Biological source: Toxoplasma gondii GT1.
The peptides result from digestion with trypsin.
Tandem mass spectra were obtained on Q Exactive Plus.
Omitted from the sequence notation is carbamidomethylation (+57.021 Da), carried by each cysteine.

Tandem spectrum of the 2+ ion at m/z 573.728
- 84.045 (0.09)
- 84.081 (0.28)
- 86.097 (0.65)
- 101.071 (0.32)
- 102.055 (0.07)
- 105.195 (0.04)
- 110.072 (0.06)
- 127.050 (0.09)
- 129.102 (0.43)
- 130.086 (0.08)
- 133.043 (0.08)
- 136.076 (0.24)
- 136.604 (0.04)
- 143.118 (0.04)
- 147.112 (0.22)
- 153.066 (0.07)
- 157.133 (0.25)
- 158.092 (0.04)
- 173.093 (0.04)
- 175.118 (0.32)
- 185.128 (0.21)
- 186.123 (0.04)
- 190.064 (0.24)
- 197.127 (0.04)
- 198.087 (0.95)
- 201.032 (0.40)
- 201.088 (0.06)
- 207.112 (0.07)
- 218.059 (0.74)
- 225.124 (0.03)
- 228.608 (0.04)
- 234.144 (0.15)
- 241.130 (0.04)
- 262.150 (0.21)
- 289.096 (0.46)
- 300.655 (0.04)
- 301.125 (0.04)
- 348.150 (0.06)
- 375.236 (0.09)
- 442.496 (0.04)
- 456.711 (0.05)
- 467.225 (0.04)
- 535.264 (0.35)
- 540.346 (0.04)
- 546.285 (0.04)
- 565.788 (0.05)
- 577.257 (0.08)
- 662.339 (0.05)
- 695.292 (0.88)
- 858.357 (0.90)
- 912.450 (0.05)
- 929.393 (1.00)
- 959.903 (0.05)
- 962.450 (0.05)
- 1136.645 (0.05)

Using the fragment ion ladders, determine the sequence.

From precursor m/z 573.728 and charge 2+, the neutral mass comes to 1145.441 Da.

The y series goes from the C-terminus, and its starting value is water plus a proton (19.018):
y1 175.118: +156.100 = R
y2 262.150: +87.032 = S
y3 375.236: +113.086 = L/I
y4 535.264: +160.028 = C(+57.02)
y5 695.292: +160.028 = C(+57.02)
y6 858.357: +163.065 = Y
y7 929.393: +71.036 = A
From the final y ion to the full peptide (MH+): 217.06 = possibly C(+57.02) + G

b series, read from the N-terminus, beginning at a proton (1.007):
b2 218.059: +217.052 = possibly C(+57.02) + G
b3 289.096: +71.037 = A

These singly charged ions give only part of the sequence: <gap 217.052>AYCCLSR. I and L are not distinguished.

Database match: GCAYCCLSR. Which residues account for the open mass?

- GC(+57.02): calculated 217.052, observed 217.052
Calculated mass 1145.442 Da; observed 1145.441 Da.

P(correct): 0.99
Explained peaks: 175.118 is y1 +R, 262.150 is y2 +S, 375.236 is y3 +L, 535.264 is y4 +C, 695.292 is y5 +C, 348.150 is y5++, 858.357 is y6 +Y, 929.393 is y7 +A, 218.059 is b2 +GC, 289.096 is b3 +A, 158.092 is y1-NH3, 190.064 is a2, 86.097 is imm(L/I), 133.043 is imm(C(cam)), 136.076 is imm(Y)